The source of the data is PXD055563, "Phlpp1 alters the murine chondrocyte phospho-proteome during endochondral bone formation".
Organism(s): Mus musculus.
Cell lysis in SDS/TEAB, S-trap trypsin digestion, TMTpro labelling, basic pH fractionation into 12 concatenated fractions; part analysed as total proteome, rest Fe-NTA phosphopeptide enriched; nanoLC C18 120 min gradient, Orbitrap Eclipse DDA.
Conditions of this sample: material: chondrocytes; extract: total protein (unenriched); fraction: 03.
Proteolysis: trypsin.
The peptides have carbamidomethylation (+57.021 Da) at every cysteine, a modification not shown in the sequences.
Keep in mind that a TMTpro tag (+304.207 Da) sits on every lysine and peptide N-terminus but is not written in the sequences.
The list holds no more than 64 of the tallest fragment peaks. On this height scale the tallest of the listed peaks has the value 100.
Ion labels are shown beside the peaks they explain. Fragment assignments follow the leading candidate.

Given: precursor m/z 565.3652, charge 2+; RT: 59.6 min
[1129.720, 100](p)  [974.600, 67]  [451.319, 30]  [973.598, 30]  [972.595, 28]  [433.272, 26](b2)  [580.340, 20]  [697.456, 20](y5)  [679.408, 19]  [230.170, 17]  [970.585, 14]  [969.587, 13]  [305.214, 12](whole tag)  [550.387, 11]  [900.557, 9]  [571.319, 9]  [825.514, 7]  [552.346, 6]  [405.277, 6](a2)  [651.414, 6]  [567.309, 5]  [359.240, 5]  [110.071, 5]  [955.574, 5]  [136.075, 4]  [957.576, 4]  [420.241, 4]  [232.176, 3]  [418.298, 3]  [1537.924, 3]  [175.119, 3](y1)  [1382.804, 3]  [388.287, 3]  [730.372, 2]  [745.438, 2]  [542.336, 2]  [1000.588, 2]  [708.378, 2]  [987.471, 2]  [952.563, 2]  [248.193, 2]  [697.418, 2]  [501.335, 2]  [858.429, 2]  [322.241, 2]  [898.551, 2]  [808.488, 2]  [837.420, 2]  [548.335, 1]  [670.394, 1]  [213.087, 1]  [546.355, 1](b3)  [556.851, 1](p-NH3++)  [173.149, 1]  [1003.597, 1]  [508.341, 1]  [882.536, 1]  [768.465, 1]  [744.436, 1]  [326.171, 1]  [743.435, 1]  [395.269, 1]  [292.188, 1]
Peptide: AGLRPRR, probability 75%
Measured neutral mass: 1128.716 Da